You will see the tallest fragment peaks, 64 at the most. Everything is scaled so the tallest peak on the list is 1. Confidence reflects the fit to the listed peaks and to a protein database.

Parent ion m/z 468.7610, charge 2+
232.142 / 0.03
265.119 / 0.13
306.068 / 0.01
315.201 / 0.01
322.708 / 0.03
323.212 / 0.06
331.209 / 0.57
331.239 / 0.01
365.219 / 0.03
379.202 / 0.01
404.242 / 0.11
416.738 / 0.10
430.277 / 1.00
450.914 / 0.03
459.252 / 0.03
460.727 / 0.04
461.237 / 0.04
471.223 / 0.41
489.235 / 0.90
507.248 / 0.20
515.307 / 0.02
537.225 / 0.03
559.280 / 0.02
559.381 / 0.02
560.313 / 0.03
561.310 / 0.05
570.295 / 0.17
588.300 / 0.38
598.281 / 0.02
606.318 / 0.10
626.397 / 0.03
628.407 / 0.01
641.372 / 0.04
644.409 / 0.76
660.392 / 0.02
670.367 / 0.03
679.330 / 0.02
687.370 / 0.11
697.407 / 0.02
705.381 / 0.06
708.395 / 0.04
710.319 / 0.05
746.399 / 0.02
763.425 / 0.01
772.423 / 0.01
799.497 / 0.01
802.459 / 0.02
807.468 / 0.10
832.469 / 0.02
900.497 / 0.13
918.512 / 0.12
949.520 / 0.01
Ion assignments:
y4: 430.277
b3-H2O: 489.235
y5: 644.409
y3: 331.209
b4-H2O: 588.300
b3: 507.248
a2: 265.119
b5-H2O: 687.370
y6^2: 404.242
y6: 807.468
b4: 606.318
b5: 705.381
y2: 232.142
y5^2: 322.708
Suggested sequence: EYK(+86.04)VVGR [fairly confident, 90%]
Theoretical neutral mass: 935.5076 Da
Mass error: -0.2 ppm
Matched intensity: 72%
Cleavages seen: 5 of 6
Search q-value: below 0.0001
From protein: Large ribosomal subunit protein eL20 (Rpl18a, P62717)
Position in protein: 9-15
Species: Mus musculus
Observed mass: 935.507 Da

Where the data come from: The specimen is from Mus musculus. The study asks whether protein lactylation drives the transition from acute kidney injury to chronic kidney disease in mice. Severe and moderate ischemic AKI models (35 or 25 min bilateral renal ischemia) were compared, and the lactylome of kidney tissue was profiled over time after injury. Proteins were digested with trypsin. The instrument in this experiment was timsTOF Pro. Charge deconvolution was applied to those fragments whose charge was readable.